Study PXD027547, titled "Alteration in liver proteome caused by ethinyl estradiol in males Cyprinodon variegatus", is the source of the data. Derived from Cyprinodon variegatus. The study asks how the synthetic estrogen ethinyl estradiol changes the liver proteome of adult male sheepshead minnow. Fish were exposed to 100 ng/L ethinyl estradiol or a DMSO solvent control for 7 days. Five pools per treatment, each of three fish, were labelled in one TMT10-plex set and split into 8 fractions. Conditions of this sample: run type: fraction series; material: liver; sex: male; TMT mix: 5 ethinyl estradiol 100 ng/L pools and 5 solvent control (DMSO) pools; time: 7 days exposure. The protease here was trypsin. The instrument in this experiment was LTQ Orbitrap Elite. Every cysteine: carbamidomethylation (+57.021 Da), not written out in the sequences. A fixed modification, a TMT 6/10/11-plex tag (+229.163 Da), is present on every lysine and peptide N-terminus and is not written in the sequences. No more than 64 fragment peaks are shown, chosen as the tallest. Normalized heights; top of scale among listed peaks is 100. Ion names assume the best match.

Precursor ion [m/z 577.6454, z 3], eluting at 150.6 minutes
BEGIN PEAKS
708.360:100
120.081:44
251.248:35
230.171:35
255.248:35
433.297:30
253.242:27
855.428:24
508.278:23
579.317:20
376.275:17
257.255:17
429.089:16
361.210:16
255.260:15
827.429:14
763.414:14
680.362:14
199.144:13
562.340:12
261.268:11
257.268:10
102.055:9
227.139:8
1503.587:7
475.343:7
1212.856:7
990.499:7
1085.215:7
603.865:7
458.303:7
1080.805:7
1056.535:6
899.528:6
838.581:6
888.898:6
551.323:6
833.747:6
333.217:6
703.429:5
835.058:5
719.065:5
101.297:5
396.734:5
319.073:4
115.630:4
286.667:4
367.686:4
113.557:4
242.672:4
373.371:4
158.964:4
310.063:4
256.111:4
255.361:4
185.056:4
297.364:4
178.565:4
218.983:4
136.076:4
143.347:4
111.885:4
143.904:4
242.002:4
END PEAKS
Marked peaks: b4 = 708.360, immonium F = 120.081, tag ion = 230.171, y2 = 433.297, b5 = 855.428, b2 = 508.278, b3 = 579.317, y1 = 376.275, b1 = 361.210, a5 = 827.429, y5 = 763.414, a4 = 680.362, y3 = 562.340, immonium E = 102.055, a3 = 551.323, a1 = 333.217
Sequence: MFAEFLSNEGK (very high, 99%)
Modifications: only the fixed ones
Molecular formula: C73[13C]8H125N15[15N]2O22S
Theoretical neutral mass: 1729.9115 Da
Matched intensity: 50%
Cleavages seen: 9 of 10
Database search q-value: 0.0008
Protein: Coatomer subunit epsilon (A0A3Q2G5P0)